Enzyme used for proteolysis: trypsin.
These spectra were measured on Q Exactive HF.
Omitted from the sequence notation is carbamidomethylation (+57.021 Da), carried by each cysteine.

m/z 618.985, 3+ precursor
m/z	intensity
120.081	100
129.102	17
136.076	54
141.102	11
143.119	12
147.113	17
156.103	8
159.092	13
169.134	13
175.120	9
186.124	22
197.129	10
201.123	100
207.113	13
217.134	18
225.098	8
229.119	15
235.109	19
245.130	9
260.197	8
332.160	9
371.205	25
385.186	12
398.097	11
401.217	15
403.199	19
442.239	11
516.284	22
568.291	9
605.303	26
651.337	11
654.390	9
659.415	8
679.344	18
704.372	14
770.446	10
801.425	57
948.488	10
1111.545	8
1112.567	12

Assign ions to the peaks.
m/z 120.081: imm. F
m/z 201.123: a2
m/z 801.425: y7
m/z 136.076: imm. Y
m/z 605.303: y5
m/z 371.205: y3
m/z 516.284: internal-PFSAI
m/z 403.199: internal-PFSA
m/z 235.109: internal-FS
m/z 679.344: internal-PFSAIY
m/z 217.134: internal-PF-CO
m/z 147.113: y1
m/z 129.102: y1-H2O
m/z 229.119: b2
m/z 401.217: y7++
m/z 704.372: y6
m/z 207.113: internal-FS-CO
m/z 169.134: internal-PV-CO
m/z 442.239: y4
m/z 197.129: internal-PV
m/z 948.488: y8
m/z 245.130: internal-PF
m/z 568.291: internal-PVYAH
m/z 332.160: internal-PFS
m/z 1111.545: y9
m/z 225.098: internal-HS

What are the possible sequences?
{"DIPFSAIYFPVYAHSK": 0.99}

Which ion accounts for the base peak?
The peak at m/z 120.081 is the ion imm. F, which here means the immonium ion of phenylalanine.

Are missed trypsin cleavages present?
Count: 0.

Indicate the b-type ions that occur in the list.
b2.

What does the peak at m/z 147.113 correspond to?
That peak, m/z 147.113, is y1: the last residue (K), charge 1+.